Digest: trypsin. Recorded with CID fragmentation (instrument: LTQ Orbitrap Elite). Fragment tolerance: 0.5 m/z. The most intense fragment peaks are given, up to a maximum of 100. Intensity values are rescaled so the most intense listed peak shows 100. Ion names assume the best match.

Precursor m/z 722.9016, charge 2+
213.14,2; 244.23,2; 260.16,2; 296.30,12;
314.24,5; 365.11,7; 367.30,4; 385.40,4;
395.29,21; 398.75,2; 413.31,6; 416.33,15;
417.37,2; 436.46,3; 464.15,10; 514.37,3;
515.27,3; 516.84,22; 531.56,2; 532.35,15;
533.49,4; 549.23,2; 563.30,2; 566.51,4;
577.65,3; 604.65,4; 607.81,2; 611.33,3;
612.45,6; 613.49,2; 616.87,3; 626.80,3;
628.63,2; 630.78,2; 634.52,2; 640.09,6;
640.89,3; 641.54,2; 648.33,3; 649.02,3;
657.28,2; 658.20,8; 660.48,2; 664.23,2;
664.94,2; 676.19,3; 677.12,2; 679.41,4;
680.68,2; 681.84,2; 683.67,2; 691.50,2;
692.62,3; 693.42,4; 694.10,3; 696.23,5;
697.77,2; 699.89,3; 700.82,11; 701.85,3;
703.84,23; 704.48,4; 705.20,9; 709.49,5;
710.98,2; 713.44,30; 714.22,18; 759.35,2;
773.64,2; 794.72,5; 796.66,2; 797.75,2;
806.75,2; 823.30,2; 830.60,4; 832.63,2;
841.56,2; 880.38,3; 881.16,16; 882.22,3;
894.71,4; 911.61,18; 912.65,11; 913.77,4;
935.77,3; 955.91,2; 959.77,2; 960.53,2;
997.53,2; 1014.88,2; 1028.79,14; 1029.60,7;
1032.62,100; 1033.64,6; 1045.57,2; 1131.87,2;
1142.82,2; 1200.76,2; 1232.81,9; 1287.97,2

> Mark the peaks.
648.33 (y6) | 1032.62 (y10) | 516.84 (y10++) | 1232.81 (y12) | 213.14 (b2) | 314.24 (b3) | 413.31 (b4) | 997.53 (b10) | 296.30 (b3-H2O) | 395.29 (b4-H2O) | 385.40 (a4) | 611.33 (a6) | 713.44 (precursor-H2O++) | 1033.64 (y10 M+1)

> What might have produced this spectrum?
LVTVPEGTSLEATK
Confidence: 0.99
Not ruled out: none in contention

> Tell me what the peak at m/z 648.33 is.
m/z 648.33 is due to y6, that is, the last 6 residues (SLEATK), charge 1+.

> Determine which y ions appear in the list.
y6, y10 and y12.

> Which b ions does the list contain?
b2, b3, b4 and b10.